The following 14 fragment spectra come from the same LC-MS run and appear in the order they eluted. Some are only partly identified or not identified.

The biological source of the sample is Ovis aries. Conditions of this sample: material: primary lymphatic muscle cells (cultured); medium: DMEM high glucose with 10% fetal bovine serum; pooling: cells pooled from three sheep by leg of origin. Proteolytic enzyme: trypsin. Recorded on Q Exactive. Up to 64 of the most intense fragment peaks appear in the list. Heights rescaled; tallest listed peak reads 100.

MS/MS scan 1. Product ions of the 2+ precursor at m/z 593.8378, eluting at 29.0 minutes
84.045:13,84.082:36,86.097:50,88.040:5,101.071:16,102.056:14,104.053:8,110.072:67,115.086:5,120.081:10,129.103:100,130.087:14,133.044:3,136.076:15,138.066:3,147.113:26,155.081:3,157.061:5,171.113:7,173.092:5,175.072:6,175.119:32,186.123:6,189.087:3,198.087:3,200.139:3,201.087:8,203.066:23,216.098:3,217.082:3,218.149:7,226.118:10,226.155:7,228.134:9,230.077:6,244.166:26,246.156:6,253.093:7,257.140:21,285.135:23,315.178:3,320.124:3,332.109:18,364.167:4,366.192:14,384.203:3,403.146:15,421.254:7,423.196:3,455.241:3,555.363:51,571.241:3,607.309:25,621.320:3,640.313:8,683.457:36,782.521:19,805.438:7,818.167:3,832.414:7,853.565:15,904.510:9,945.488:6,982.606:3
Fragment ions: y1 +R 175.119, y5 555.363, y6 +K 683.457, y7 +V 782.521, y8 +A 853.565, y9 +E 982.606, b2 +SD 203.066, b3 +E 332.109, b4 +A 403.146, a2 175.072, imm(E-H2O) 84.045, imm(K-NH3) 84.082, imm(L/I) 86.097, imm(D) 88.040, imm(E) 102.056
Likeliest peptide: SDEAVKPLGLR selected as M+2 (0.99)
Calculated mass: 1183.6561 Da
Backbone bonds with an ion: 6 of 10
Stretches of unproven order: S1-D2, P7-L10

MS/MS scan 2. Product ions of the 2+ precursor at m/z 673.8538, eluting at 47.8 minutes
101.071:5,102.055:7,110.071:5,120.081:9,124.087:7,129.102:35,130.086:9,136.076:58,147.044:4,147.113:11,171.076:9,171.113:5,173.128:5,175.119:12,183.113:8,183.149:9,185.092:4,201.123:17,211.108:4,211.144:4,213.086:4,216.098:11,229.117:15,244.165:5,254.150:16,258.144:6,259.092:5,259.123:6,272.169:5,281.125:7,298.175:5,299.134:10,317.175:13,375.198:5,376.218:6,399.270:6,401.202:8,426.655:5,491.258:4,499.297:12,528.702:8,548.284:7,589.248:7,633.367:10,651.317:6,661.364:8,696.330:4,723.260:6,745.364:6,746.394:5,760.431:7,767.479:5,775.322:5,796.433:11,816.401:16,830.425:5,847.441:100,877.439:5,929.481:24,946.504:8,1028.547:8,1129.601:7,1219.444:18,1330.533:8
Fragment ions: y1 +R 175.119, y2 +P 272.169, y4 +QV 499.297, y6 +MD 745.364, y7 +A 816.401, y8 +L 929.481, y9 +V 1028.547, y10 +T 1129.601, b2 +NT 216.098, b3-H2O 299.134, imm(Q) 101.071
Likeliest peptide: NTTVLAMDQVPR selected as M+2 (0.99)
Calculated mass: 1343.6867 Da
Backbone bonds with an ion: 8 of 11
Stretches of unproven order: N1-T2, M7-D8, Q9-V10

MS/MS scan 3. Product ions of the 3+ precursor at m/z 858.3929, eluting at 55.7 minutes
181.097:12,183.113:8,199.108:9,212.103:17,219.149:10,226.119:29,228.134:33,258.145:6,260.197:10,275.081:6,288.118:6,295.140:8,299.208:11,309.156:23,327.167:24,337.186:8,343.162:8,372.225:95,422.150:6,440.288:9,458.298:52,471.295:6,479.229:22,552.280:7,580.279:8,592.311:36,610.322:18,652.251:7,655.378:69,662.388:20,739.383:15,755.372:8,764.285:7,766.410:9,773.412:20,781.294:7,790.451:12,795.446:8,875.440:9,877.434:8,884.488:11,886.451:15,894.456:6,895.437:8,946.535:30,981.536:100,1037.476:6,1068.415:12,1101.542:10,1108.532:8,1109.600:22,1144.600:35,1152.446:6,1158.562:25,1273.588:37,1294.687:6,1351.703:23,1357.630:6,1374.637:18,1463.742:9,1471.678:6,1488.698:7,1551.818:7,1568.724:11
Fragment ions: y3 +PQK 372.225, y4 +V 471.295, y6 +PS 655.378, y8 +TQ 884.488, y9 +P 981.536, y10 +Y 1144.600, b5 652.251, b6 +E 781.294, b9 +TGE 1068.415, y2-NH3 258.145, y7-NH3 766.410, b6-NH3 764.285, b10-NH3 1152.446, a2 219.149, int(ETG) 288.118, int(PTQ-H2O) 309.156, int(PTQ) 327.167, int(FC(cam)N) 422.150, int(PTQPSV) 610.322
Likeliest peptide: VFC(cam)NMETGETC(cam)VYPTQPSVPQK selected as M+1 (0.90)
Calculated mass: 2571.1444 Da
Backbone bonds with an ion: 9 of 21
Stretches of unproven order: V1-M5, T7-E9, T10-V12, T15-Q16, P17-S18, P20-K22

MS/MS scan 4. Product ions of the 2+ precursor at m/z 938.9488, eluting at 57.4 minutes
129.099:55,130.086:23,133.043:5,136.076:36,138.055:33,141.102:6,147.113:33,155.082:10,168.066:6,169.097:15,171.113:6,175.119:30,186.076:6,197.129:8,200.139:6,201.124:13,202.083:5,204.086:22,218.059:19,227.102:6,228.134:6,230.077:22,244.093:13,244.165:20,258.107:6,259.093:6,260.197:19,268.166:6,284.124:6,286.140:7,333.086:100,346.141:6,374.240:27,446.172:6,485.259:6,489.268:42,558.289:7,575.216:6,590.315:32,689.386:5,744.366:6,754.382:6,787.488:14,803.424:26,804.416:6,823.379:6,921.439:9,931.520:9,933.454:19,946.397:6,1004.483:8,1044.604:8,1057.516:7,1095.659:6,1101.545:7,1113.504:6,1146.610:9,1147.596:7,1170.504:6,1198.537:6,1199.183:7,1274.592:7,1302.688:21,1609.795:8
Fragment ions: y1 +K 147.113, y2 +L 260.197, y3 +N 374.240, y4 +N(deam) 489.268, y5 +T 590.315, y6 +V 689.386, y7 +N 803.424, y8 +K 931.520, y9 +L 1044.604, y11 +EE 1302.688, b2 +C(cam)G 218.059, b3 +D 333.086, b4 +L 446.172, b5 +E 575.216, y1-NH3 130.086, b10-H2O 1170.504, a1 133.043, int(NL-CO) 200.139, int(VT) 201.124, int(N(deam)N-CO) 202.083, int(NL) 228.134, int(N(deam)N) 230.077, int(EE) 259.093, int(GDL) 286.140
Likeliest peptide: C(cam)GDLEEELKNVTN(deam)NLK (0.95)
Calculated mass: 1875.8884 Da
Backbone bonds with an ion: 13 of 15
Stretches of unproven order: C1-G2

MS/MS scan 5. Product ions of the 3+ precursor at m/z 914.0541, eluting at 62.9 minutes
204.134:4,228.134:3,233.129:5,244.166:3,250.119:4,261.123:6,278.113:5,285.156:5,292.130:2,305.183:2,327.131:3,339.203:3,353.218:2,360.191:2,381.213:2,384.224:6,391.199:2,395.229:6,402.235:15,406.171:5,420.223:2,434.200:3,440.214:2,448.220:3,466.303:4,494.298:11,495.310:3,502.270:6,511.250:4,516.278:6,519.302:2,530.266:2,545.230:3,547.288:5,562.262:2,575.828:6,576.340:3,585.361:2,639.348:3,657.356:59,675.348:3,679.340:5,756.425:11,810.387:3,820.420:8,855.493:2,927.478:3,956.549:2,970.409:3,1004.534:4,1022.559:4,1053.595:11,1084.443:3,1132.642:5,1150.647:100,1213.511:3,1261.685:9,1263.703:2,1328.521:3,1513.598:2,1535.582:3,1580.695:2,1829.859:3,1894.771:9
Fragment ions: y2 +GK 204.134, y3 +T 305.183, y4 +P 402.235, y5 +N 516.278, y6 +Y 679.340, y7 +M 810.387, y8 +C(cam) 970.409, y9 +N 1084.443, y10 +E 1213.511, y11 +D 1328.521, y13 +GQ 1513.598, y4-H2O 384.224
Likeliest peptide: GIDSEDAYP(ox)YVGQDENC(cam)MYNPTGK selected as M+1 (0.85)
Calculated mass: 2738.1112 Da
Backbone bonds with an ion: 11 of 23
Stretches of unproven order: G1-V11, G12-Q13, G23-K24

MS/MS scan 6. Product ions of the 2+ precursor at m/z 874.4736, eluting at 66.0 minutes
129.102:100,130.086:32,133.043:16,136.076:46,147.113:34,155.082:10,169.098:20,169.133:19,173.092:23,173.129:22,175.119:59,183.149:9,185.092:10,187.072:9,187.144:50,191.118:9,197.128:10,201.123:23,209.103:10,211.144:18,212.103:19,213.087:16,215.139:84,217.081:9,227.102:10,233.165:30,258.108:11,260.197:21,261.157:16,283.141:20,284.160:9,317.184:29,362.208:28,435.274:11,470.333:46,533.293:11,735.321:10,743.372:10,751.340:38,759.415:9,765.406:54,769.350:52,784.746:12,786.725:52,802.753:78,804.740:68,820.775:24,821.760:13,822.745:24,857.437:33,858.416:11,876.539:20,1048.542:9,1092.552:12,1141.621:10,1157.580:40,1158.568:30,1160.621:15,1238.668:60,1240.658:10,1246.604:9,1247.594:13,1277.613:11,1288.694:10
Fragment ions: y1 +K 147.113, y2 +L 260.197, y4 +PL 470.333, y10 1141.621, y11 +P 1238.668, b2 +TL 215.139, b3 +F 362.208, b11 1277.613, y1-H2O 129.102, y1-NH3 130.086, b2-H2O 197.128, a2 187.144
Likeliest peptide: TLFFPGNQEKDPLLK selected as M+1 (0.99)
Calculated mass: 1745.9352 Da
Backbone bonds with an ion: 7 of 14
From protein: Glycoprotein nmb (GPNMB, A0AC11B2W6)
Residues: 535-549
Stretches of unproven order: T1-L2, G6-D11, P12-L13

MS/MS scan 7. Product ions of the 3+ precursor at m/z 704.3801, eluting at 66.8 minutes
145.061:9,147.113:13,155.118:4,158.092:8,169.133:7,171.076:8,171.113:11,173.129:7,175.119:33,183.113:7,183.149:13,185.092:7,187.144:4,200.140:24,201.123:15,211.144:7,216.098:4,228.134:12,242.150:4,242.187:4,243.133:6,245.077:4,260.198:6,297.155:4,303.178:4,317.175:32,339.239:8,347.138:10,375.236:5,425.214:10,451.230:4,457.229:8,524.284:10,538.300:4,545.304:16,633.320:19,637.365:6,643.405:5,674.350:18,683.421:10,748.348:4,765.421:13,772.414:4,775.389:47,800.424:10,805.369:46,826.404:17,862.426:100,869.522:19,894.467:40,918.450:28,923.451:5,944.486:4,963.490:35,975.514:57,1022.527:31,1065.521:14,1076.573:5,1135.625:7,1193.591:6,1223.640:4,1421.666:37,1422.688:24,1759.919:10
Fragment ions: y1 +R 175.119, y2 +Q 303.178, y4 +EL 545.304, y5 +E 674.350, y6 +T 775.389, y7 +S 862.426, y8 +L 975.514, b5 524.284, b6 +L 637.365, b7 +Q 765.421, b8 +E 894.467, b10 +AG 1022.527, b11 +I 1135.625, y1-NH3 158.092, a2 169.133, int(GI) 171.113, int(LS-CO) 173.129, int(LS-H2O) 183.113, int(LS) 201.123, int(QL) 242.150, int(EL) 243.133, int(PAQ) 297.155, int(PAQQ) 425.214, int(PAQQL) 538.300
Likeliest peptide: VPAQQLQEAGILSTEELQR selected as M+1 (0.98)
Calculated mass: 2109.1066 Da
Backbone bonds with an ion: 12 of 18
Stretches of unproven order: V1-Q5, A9-G10, E16-L17

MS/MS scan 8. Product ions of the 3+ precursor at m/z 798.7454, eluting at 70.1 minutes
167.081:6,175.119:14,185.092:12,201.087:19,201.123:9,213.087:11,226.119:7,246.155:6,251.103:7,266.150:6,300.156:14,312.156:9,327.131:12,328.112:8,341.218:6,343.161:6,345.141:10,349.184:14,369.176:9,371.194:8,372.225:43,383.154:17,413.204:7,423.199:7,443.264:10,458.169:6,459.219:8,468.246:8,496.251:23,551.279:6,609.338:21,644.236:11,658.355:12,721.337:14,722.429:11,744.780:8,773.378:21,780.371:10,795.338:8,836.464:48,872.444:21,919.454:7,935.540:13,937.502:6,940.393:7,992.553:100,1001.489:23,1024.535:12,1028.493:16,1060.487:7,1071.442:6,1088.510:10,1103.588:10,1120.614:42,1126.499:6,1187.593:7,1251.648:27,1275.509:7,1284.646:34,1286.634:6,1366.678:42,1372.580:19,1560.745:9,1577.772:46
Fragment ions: y4 372.225, y5 +A 443.264, y7 +SQ 658.355, y8 +D 773.378, y9 +V 872.444, y10 +E 1001.489, y12 +SV 1187.593, y13 +P 1284.646, b3 +EVA 300.156, b4 +A 371.194, b5 +P 468.246, a2 201.123, int(APG) 226.119, int(PDV) 312.156, int(PSVE) 413.204
Likeliest peptide: EVAAPDVEVSLPSVEVDSQAPGAK (0.90)
Calculated mass: 2393.1962 Da
Backbone bonds with an ion: 11 of 23
From protein: PDZ domain-containing protein (JEQ12_008109, A0A835ZS56)
Stretches of unproven order: E1-A3, D6-L11, S13-V14, S18-Q19, P21-K24

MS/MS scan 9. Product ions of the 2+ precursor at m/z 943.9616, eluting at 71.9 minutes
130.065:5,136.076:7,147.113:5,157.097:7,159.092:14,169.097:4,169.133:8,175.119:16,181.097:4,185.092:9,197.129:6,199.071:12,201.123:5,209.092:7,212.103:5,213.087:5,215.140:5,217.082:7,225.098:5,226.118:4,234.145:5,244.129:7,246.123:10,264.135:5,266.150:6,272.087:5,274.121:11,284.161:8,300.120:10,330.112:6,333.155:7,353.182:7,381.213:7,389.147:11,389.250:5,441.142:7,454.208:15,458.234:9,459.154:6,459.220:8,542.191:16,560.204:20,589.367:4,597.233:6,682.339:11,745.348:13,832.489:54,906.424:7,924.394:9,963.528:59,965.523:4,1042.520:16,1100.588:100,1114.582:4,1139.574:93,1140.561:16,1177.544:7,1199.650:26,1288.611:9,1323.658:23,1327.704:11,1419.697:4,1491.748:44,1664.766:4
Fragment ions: y1 +R 175.119, y3 +TL 389.250, y5 +TV 589.367, y8 +GSV 832.489, y9 +M 963.528, y10 +H 1100.588, y11 +V 1199.650, y12 +Q 1327.704, b3 +C(pyrocam)VS 330.112, b4 +E 459.154, b5 +T 560.204, b8 +QVH 924.394, b4-H2O 441.142, b5-H2O 542.191, int(GSV-H2O) 226.118, int(GSV) 244.129
Likeliest peptide: C(pyrocam)VSETQVHMGSVTVTLR (0.70)

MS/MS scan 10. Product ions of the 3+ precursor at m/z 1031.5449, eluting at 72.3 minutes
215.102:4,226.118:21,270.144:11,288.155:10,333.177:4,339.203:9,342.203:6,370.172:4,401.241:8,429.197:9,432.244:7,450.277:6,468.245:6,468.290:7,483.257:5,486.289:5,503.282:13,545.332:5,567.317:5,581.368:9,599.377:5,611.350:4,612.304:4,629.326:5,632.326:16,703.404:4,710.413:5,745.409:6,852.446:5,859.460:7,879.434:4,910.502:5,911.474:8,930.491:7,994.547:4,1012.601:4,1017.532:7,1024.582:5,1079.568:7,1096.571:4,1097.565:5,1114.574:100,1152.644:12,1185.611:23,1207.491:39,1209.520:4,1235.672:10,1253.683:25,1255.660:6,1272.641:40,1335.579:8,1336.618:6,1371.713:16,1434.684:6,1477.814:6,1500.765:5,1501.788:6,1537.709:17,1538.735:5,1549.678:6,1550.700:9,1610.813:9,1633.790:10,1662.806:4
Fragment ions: y3 +EGK 333.177, y5 +GL 503.282, y6 +E 632.326, y7 +I 745.409, y8 +N 859.460, y9 +A 930.491, y10 +S 1017.532, y11 +P 1114.574, y12 +A 1185.611, y13 +S 1272.641, y14 +V 1371.713, y15 +E 1500.765, b7 611.350, b8 +V 710.413, b12 1024.582, b13 +Q 1152.644, b14 +T 1253.683, b19++ 910.502, y11-H2O 1096.571, y18-NH3++ 911.474, b3-NH3 226.118, b14-H2O 1235.672, b18-NH3++ 852.446, int(PQL) 339.203, int(LEV) 342.203, int(PSAN) 370.172, int(EGLE) 429.197, int(PQLE) 468.245, int(PSANI) 483.257, int(PQLEV) 567.317, int(PSANIE) 612.304, y11-H2O iso1 1097.565
Likeliest peptide: GGKPGLTVGGSIQTPQLEVSAPSANIEGLEGK selected as M+1 (0.98)
Calculated mass: 3090.6197 Da
Backbone bonds with an ion: 17 of 31
Stretches of unproven order: G1-T7, G9-I12, P15-L17, G28-L29, E30-K32

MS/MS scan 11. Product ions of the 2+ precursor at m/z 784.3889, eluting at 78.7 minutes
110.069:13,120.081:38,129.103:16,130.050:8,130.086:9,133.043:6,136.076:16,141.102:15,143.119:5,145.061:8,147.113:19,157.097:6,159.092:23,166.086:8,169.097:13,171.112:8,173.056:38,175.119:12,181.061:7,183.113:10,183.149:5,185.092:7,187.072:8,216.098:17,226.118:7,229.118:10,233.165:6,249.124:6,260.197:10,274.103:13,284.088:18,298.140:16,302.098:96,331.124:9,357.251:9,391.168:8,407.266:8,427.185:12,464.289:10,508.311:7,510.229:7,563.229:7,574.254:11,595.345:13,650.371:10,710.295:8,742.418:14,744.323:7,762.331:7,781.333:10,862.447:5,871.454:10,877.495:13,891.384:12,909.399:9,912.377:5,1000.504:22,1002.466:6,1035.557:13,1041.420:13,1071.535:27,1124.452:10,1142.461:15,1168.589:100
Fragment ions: y1 +K 147.113, y2 +I 260.197, y3 +F 407.266, y4 +G 464.289, y5 +W 650.371, y8 +GGL 877.495, y10 +SA 1035.557, b2 +SQ 216.098, b3 +D 331.124, y1-H2O 129.103, y1-NH3 130.086, imm(F) 120.081, imm(W) 159.092
Likeliest peptide: SQDEASAGGLWGFIK selected as M+2 (0.99)
Calculated mass: 1564.7522 Da
Backbone bonds with an ion: 9 of 14
Stretches of unproven order: S1-Q2, E4-A5, S6-A7, G8-L10

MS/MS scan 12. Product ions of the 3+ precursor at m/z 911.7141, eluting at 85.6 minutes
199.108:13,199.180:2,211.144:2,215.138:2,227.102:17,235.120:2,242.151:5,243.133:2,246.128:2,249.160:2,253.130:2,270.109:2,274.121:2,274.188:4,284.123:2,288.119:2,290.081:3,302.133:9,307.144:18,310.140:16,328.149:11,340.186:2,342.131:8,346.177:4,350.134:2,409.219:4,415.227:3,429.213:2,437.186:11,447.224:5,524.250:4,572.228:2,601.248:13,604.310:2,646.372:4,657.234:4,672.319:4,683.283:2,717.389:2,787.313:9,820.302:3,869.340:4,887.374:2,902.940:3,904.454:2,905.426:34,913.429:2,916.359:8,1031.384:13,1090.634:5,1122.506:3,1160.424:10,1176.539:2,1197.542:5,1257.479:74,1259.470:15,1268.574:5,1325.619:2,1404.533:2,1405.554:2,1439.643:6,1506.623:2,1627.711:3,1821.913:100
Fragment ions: y2 +C(cam)K 307.144, y4 +YM 601.248, y6 +GE 787.313, y7 +E 916.359, y8 +D 1031.384, y9 +E 1160.424, y10 +P 1257.479, y11 +F 1404.533, b3 +GET 288.119, b3-H2O 270.109, int(PET-H2O) 310.140, int(PET) 328.149, int(LPE) 340.186, int(PED) 342.131, int(TFP) 346.177, int(GEY) 350.134, int(YC(cam)L) 437.186, int(PEDEGE) 657.234
Likeliest peptide: GETYC(cam)LYLPETFPEDEGEYMC(cam)K selected as M+2 (0.90)
Calculated mass: 2730.1176 Da
Backbone bonds with an ion: 9 of 21
Stretches of unproven order: G1-T3, Y4-T11, G17-E18, Y19-M20, C21-K22

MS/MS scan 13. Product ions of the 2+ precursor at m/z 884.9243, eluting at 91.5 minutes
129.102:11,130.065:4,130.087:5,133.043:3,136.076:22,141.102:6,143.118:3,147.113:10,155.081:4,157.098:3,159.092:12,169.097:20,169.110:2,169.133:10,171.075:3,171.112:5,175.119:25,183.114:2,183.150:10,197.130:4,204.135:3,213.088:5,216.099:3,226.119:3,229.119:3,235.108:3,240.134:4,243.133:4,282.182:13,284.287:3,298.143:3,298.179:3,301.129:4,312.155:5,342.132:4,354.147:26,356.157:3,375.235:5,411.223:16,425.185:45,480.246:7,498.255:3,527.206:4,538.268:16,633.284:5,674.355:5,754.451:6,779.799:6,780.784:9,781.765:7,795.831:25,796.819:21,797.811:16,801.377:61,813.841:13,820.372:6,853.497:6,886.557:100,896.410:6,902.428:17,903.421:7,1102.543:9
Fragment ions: y1 +K 147.113, y5 633.284, y7 +PA 801.377, y8 +T 902.428, y10 +SI 1102.543, b3 +C(pyrocam)IP 354.147, b4 +A 425.185, b5 +L 538.268, y1-H2O 129.102, y1-NH3 130.087, int(IPA) 282.182, int(PALE) 411.223, int(PALES) 498.255, int(PANED) 527.206
Likeliest peptide: C(pyrocam)IPALESITPANEDQK (0.70)

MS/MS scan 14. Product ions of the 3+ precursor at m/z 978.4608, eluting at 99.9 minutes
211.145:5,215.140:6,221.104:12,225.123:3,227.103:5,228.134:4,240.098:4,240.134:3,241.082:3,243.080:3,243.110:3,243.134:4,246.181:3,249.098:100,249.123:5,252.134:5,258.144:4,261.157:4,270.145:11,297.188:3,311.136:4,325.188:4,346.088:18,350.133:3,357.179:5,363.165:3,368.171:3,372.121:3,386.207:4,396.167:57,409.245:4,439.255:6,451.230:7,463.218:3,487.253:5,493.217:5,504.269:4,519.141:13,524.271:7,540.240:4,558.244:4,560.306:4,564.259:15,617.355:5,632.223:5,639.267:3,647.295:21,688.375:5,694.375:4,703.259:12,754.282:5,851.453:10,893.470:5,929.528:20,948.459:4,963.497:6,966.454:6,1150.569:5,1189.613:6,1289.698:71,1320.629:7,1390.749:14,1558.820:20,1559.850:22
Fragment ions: y2 +VK 246.181, y3 +Y 409.245, y4 +D 524.271, y6 +AV 694.375, y8 +AQ 893.470, y10 +EQ 1150.569, b5-H2O 540.240
Likeliest peptide: DVQNTFYDIVAEQGAMEQAQAVDYVK selected as M+1 (0.90)
Calculated mass: 2931.3597 Da
Backbone bonds with an ion: 6 of 25
From protein: Cytochrome p450 oxidoreductase (POR, A0AC11CHD9)
Residues: 748-773
Stretches of unproven order: D1-M16, E17-Q18, A19-Q20, A21-V22, V25-K26